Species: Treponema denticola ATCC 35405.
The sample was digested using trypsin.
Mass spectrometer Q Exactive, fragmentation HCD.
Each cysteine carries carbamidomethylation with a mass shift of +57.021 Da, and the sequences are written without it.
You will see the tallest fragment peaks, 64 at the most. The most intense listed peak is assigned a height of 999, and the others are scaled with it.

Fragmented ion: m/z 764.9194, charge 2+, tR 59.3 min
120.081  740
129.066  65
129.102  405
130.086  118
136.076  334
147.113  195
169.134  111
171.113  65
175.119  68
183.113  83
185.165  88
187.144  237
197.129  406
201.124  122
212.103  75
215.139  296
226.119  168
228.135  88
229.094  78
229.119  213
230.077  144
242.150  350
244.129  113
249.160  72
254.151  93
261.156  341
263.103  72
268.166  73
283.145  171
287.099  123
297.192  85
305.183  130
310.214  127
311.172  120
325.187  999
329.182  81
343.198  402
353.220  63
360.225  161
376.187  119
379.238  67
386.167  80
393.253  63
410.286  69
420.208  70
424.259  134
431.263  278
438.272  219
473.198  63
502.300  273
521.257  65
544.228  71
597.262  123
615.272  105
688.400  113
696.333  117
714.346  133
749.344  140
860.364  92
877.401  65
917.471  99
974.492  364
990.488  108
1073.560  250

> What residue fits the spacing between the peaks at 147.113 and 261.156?
The interval measures 114.043 and matches asparagine (N), residue mass 114.043.

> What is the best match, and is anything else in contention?
GALTIVGGGDSVAAVNK (0.99)

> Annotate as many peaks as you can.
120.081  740 none
129.066  65 b2
129.102  405 y1-H2O
130.086  118 y1-NH3
136.076  334 none
147.113  195 y1
169.134  111 none
171.113  65 none
175.119  68 none
183.113  83 none
185.165  88 none
187.144  237 none
197.129  406 none
201.124  122 none
212.103  75 none
215.139  296 none
226.119  168 none
228.135  88 none
229.094  78 none
229.119  213 none
230.077  144 GGD internal
242.150  350 b3
244.129  113 y2-NH3
249.160  72 none
254.151  93 none
261.156  341 y2
263.103  72 none
268.166  73 none
283.145  171 none
287.099  123 GGGD internal
297.192  85 none
305.183  130 none
310.214  127 none
311.172  120 none
325.187  999 b4-H2O
329.182  81 SVAA internal
343.198  402 b4
353.220  63 none
360.225  161 y3
376.187  119 none
379.238  67 none
386.167  80 none
393.253  63 none
410.286  69 none
420.208  70 none
424.259  134 none
431.263  278 y4
438.272  219 b5-H2O
473.198  63 none
502.300  273 y5
521.257  65 none
544.228  71 none
597.262  123 none
615.272  105 none
688.400  113 y7
696.333  117 none
714.346  133 none
749.344  140 none
860.364  92 none
877.401  65 none
917.471  99 y10
974.492  364 y11
990.488  108 none
1073.560  250 y12

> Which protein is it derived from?
Phosphoglycerate kinase (pgk, P62421), residues 368 to 384.

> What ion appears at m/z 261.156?
What appears at m/z 261.156 is y2, namely the last 2 residues (NK), charge 1+.